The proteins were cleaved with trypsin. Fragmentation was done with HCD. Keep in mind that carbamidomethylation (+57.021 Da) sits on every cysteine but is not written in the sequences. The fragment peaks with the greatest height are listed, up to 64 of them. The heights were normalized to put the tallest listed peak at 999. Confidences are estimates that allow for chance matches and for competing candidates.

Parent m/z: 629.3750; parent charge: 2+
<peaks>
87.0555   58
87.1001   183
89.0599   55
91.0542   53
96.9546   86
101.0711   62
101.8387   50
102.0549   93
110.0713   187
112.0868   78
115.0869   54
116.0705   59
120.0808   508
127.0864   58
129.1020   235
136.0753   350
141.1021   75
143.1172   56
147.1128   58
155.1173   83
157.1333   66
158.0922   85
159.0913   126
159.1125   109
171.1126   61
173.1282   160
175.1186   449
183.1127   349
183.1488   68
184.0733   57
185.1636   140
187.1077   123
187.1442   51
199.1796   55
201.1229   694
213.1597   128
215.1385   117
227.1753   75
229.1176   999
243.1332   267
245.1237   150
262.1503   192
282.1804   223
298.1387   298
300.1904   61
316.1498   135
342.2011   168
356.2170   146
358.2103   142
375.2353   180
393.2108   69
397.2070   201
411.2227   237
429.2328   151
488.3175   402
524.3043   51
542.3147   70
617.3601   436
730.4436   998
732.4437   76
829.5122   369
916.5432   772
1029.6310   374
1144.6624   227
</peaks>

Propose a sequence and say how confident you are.
1. IDLSVIEILSR, strong, 90%
2. IDISVIEILSR, very weak, 10%
Leucine and isoleucine cannot be told apart here.

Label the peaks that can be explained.
imm. E 102.0549, imm. R-NH3 112.0868, y1-NH3 158.0922, int. SV-CO 159.1125, y1 175.1186, int. VI-CO 185.1636, int. SV 187.1077, int. IL-CO 199.1796, a2 201.1229, int. VI 213.1597, int. IE-CO 215.1385, int. IL 227.1753, b2 229.1176, int. IE 243.1332, y2-NH3 245.1237, y2 262.1503, int. LSV-H2O 282.1804, int. DLS-H2O 298.1387, int. LSV 300.1904, int. DLS 316.1498, b3 342.2011, int. IEI 356.2170, y3-NH3 358.2103, y3 375.2353, b4-H2O 411.2227, b4 429.2328, y4 488.3175, y5 617.3601, y6 730.4436, y7 829.5122, y8 916.5432, y9 1029.6310, y10 1144.6624

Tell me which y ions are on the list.
y1, y2, y3, y4, y5, y6, y7, y8, y9 and y10.

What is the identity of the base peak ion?
m/z 229.1176 is due to b2, that is, the first 2 residues (ID), charge 1+.

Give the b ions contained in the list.
b2, b3 and b4.